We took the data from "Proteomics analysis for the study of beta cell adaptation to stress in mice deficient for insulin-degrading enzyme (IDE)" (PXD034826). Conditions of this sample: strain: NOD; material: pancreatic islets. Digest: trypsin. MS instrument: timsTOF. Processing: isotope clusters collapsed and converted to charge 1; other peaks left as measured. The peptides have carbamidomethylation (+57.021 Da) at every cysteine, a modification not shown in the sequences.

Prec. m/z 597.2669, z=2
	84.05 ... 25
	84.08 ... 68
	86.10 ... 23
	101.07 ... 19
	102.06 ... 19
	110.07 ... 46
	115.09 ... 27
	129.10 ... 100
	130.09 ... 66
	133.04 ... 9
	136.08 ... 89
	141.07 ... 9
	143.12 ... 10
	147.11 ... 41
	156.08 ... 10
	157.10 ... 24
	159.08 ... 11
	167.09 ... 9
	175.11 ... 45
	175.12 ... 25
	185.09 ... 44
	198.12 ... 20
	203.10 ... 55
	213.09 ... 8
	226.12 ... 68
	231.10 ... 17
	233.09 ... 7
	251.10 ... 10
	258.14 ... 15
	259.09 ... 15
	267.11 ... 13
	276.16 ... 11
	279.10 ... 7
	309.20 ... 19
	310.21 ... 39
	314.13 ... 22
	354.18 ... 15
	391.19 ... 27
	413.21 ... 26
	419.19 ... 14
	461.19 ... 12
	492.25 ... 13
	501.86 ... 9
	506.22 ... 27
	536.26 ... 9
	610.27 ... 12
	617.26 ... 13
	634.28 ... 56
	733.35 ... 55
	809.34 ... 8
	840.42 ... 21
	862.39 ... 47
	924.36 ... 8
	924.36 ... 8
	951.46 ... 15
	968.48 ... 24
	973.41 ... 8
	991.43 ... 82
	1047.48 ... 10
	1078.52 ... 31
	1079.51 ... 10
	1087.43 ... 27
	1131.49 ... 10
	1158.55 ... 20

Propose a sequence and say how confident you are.
TTEEVQDTDR
Match confidence: secure, 99%

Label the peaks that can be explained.
84.05	Imm-E-H2O
101.07	Imm-Q
102.06	Imm-E
175.11	a2
175.12	y1
185.09	b2-H2O
203.10	b2
314.13	b3-H2O
391.19	y3
461.19	b4
506.22	y4
617.26	y5-NH3
634.28	y5
733.35	y6
862.39	y7
991.43	y8

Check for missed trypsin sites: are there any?
It has none.

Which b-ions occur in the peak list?
b2 and b4.

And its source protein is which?
Protein OS-9 (Os9, Q8K2C7), residues 272 to 281.

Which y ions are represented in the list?
y1, y3, y4, y5, y6, y7 and y8.